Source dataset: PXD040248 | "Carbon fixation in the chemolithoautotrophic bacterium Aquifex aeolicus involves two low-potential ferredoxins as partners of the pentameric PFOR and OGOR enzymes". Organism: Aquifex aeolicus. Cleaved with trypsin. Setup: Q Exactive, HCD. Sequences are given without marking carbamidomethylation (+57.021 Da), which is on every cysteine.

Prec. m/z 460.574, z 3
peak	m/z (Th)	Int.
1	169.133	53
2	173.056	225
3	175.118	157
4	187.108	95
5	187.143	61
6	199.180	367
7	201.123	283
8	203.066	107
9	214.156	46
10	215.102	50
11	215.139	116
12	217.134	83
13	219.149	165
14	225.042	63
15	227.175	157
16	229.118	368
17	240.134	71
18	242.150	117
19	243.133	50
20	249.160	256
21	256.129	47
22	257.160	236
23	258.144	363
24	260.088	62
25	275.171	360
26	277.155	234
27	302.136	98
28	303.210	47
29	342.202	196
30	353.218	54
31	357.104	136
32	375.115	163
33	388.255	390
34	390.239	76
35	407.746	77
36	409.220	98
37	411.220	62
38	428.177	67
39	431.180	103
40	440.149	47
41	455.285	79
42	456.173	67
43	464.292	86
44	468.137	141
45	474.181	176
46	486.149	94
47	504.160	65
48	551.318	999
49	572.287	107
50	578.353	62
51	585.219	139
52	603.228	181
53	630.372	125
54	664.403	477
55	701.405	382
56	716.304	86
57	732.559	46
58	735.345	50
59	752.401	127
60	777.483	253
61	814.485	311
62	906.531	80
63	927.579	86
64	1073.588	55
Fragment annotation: 173.056: b2; 187.108: int DV-CO; 201.123: int VE-CO; 203.066: int DS; 214.156: int LQ-CO; 215.102: int DV; 215.139: int EI-CO; 229.118: int VE; 242.150: int LQ; 243.133: int EI; 249.160: int LY-CO; 257.160: y2-H2O; 258.144: y2-NH3; 260.088: b3; 275.171: y2; 277.155: int LY; 302.136: int SDV; 357.104: b4-H2O; 375.115: b4; 388.255: y3; 390.239: int ILY; 431.180: int SDVE; 456.173: b5-H2O; 474.181: b5; 551.318: y4; 585.219: b6-H2O; 603.228: b6; 664.403: y5; 716.304: b7; 777.483: y6; 906.531: y7
Peptide: GDSDVEILYLQK [secure, 99%]
Mods: none; Elemental formula: C61H98N14O22; Bond coverage: 9 of 11; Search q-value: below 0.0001; Protein match: DNA-directed RNA polymerase subunit alpha (rpoA, O66483); Residues: 91-102; Species: Aquifex aeolicus; Measured neutral mass: 1378.700 Da; Residues the ladder does not order: G1-D2, Q11-K12
Further peaks fit a co-eluting peptide: IIDLLIANVNKR, 3+, precursor 461.29. Ions: 175.118: y1; 227.175: b2; 342.202: b3; 455.285: b4; 630.372: y5; 701.405: y6; 814.485: y7; 927.579: y8